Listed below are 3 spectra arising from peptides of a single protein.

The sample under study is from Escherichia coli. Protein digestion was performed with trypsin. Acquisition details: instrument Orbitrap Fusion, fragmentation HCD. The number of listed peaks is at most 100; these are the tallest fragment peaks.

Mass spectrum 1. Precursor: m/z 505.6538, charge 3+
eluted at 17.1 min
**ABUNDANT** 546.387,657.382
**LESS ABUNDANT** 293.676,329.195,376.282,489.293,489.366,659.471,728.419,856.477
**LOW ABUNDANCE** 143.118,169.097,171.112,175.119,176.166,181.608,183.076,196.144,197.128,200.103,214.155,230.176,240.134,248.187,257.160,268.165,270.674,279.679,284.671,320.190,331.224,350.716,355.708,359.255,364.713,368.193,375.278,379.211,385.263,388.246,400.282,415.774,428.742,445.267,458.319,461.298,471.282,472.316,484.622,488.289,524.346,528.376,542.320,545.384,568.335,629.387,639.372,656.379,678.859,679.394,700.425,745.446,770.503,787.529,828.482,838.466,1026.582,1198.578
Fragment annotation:
143.12 int. IG-CO
169.10 int. PA
171.11 int. IG
200.10 int. AQ
331.22 b1
359.26 y1-NH3
376.28 y1
388.25 b2
461.30 a3
471.28 b3-H2O
489.29 b3
489.37 y2
528.38 y3-H2O
546.39 y3
568.34 b4-H2O
629.39 a5
639.37 b5-H2O
657.38 b5
659.47 y4
700.43 a6
728.42 b6
770.50 y5-NH3
787.53 y5
828.48 a7
838.47 b7-H2O
856.48 b7
1026.58 b9
Best match: (tmt)-TGTPAAQIGLK(tmt)
Match confidence: 99%

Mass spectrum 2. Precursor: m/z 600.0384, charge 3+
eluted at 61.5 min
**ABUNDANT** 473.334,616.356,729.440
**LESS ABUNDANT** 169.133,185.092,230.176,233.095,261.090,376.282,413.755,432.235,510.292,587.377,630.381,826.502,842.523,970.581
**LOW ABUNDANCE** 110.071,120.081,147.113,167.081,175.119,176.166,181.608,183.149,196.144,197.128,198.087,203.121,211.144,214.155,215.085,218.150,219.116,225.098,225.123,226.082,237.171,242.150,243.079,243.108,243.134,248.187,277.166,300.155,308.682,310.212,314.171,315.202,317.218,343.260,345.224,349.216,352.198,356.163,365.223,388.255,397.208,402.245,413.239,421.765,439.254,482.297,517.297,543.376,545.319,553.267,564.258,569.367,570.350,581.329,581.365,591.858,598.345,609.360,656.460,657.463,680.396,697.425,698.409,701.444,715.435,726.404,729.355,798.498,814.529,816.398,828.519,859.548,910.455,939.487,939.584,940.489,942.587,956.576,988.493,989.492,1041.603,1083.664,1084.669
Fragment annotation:
214.16 int. IQ-CO
237.17 y2 2+
242.15 int. IQ
243.11 int. QN
300.16 int. DIA
376.28 y1
432.24 b2
473.33 y2
545.32 b3
569.37 y3-H2O
570.35 y3-NH3
587.38 y3
598.35 b4-H2O
616.36 b4
697.43 y4-H2O
698.41 y4-NH3
701.44 a5
715.44 y4
729.44 b5
814.53 a6
828.52 y5
842.52 b6
942.59 a7
956.58 y6
970.58 b7
1083.66 b8
1084.67 b8 isotope
Best match: (tmt)-SDIALIQIQNPK(tmt)
Match confidence: 99%

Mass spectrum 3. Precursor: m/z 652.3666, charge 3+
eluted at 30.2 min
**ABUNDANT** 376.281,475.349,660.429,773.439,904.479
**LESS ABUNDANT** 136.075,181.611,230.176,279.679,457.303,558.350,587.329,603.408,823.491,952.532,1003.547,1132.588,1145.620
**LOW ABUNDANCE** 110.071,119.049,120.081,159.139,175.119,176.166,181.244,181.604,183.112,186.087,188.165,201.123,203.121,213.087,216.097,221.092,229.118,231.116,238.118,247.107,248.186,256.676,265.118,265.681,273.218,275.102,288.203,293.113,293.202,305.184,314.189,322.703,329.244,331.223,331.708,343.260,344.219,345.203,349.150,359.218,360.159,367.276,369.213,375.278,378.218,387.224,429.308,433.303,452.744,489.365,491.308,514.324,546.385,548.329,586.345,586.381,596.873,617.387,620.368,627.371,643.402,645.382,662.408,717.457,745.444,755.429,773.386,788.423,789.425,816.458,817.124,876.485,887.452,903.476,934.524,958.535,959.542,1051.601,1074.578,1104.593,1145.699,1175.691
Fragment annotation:
136.08 imm(Y)
186.09 int. GQ
201.12 int. VE-CO
203.12 int. MV-CO
216.10 int. SQ
221.09 int. YG
229.12 int. VE
231.12 int. MV
265.12 int. EY-CO
275.10 int. EY-H2O
293.11 int. EY
344.22 b1
360.16 int. MVE
376.28 y1
429.31 a2
457.30 b2
475.35 y2
558.35 b3
586.38 y3-NH3
603.41 y3
617.39 a4
627.37 b4-H2O
643.40 y4-NH3
645.38 b4
660.43 y4
745.44 a5
755.43 b5-H2O
773.44 b5
823.49 y5
876.49 a6
887.45 b6-NH3
904.48 b6
934.52 y6-H2O
952.53 y6
1003.55 b7
1051.60 y7
1104.59 a8
1132.59 b8
Best match: (tmt)-NLTSQMVEYGQVK(tmt)
Match confidence: 99%

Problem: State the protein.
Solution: Periplasmic serine endoprotease DegP (degP, P0C0V1).

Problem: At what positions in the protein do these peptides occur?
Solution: SDIALIQIQNPK (160-171), NLTSQMVEYGQVK (275-287), TGTPAAQIGLK (418-428).

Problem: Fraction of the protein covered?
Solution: 36 out of 474 residues (8%).